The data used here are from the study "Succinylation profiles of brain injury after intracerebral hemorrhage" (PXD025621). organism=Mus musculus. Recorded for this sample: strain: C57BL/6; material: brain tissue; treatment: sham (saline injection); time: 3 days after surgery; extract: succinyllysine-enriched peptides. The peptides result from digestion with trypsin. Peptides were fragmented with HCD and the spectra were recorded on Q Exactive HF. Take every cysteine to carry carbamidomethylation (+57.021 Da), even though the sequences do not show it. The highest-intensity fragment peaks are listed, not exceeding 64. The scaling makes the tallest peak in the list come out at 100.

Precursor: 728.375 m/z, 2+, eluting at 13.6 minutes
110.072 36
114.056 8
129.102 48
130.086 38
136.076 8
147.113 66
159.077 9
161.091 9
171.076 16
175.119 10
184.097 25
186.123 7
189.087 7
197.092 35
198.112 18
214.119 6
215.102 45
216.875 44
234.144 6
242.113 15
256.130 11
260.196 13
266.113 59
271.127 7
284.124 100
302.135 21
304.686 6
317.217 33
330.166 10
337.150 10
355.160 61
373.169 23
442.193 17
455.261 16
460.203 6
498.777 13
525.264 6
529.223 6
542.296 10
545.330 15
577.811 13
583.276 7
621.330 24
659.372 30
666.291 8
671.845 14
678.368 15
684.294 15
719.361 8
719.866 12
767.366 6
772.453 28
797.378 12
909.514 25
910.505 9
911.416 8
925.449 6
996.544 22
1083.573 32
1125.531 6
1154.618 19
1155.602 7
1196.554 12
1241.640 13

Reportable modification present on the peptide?
Yes. What should be reported: acetylation on the N-terminus and succinylation on K10.

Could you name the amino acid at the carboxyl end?
The residue is lysine (K).

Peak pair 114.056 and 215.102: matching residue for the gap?
A gap of 101.046 fits threonine (T), residue mass 101.048.

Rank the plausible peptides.
#1 [Acetyl]-ATSASSHLNK[Succinyl]GIK | high

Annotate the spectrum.
147.113  y1
260.196  y2
317.217  y3
545.330  y4
659.372  y5
772.453  y6
909.514  y7
455.261  y7²⁺
996.544  y8
498.777  y8²⁺
1083.573  y9
542.296  y9²⁺
1154.618  y10
577.811  y10²⁺
1241.640  y11
621.330  y11²⁺
671.845  y12²⁺
114.056  b1
215.102  b2
302.135  b3
373.169  b4
460.203  b5
684.294  b7
797.378  b8
911.416  b9
1196.554  b11
129.102  y1-H2O
130.086  y1-NH3
197.092  b2-H2O
284.124  b3-H2O
355.160  b4-H2O
442.193  b5-H2O
529.223  b6-H2O
666.291  b7-H2O
719.866  prec-NH3²⁺
159.077  SA internal
161.091  TS-CO internal
171.076  TS-H2O internal
189.087  TS internal
110.072  immonium H

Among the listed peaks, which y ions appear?
y1, y2, y3, y4, y5, y6, y7, y8, y9, y10, y11 and y12.